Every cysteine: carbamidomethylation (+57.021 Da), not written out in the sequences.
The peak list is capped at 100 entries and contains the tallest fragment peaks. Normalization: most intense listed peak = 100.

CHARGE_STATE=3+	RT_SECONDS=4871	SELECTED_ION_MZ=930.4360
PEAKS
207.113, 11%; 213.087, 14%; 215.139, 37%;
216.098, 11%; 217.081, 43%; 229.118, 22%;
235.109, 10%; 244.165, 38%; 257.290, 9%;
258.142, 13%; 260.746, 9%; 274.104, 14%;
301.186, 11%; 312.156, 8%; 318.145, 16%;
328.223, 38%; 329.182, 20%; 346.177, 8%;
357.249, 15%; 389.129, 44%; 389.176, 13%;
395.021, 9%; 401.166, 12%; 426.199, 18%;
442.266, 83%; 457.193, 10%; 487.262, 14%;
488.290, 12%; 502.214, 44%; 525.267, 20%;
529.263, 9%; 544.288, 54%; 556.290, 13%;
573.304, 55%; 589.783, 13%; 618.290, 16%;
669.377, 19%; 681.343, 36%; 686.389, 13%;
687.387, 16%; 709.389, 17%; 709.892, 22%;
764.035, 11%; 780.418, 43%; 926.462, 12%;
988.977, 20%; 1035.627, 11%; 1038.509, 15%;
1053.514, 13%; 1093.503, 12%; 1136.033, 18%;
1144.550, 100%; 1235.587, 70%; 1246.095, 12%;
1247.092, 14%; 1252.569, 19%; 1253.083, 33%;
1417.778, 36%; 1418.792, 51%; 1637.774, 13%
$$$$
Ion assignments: 258.142 -> a3, 312.156 -> internal PDV, 401.166 -> b4, 426.199 -> internal PDVN, 487.262 -> y4, 502.214 -> b5, 525.267 -> internal PDVNV, 544.288 -> y5, 589.783 -> y11(2+), 618.290 -> y12(2+), 681.343 -> y6, 780.418 -> y7, 988.977 -> y19(2+), 1038.509 -> y20(2+), 1136.033 -> y22-NH3(2+), 1144.550 -> y22(2+), 1235.587 -> y12
Interpretation: GDIDTPDVNVKGDIDGPDADVHGPGWK - 90%
Mods: none; Formula: C120H181N33O44; Theoretical neutral mass: 2788.2940 Da; Intensity explained: 36%; Backbone bonds with an ion: 10 of 26; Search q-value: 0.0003; Taxon: Nematostella vectensis; Observed mass: 2788.286 Da

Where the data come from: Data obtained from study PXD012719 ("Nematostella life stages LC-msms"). Taxonomy: Nematostella vectensis. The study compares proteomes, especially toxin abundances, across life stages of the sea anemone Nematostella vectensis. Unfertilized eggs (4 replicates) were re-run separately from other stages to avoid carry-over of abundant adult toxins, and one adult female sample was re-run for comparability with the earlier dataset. The digestion used trypsin. Instrument used: Q Exactive. Fragmentation used: HCD.